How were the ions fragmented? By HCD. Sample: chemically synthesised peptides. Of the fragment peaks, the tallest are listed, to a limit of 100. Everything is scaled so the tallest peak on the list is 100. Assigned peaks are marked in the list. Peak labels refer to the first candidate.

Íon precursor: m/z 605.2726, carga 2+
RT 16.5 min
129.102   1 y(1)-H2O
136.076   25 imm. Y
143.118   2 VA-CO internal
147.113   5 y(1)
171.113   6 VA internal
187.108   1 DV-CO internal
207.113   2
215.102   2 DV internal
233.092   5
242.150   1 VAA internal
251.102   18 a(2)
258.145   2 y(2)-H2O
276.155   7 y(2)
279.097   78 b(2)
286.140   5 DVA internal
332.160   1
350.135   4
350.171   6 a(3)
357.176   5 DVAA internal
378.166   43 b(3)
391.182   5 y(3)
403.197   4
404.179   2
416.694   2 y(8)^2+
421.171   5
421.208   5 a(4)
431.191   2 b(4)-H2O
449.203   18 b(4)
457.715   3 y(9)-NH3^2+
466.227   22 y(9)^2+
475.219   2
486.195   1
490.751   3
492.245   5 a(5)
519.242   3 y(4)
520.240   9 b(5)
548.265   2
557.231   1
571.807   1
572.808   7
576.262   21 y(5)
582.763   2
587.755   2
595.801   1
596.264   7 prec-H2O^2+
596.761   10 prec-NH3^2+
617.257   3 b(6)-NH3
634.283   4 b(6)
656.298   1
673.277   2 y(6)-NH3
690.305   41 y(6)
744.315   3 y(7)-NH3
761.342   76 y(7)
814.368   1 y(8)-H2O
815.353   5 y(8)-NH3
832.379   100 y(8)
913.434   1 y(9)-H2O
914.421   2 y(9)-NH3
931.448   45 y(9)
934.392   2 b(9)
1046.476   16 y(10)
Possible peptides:
* YDVAANGQDEK (confidence 99%)
PTMs: none
Molecular formula: C50H76N14O21
Theoretical neutral mass: 1208.5309 Da
Precursor error: -0.2 ppm
Bonds covered: 10 of 10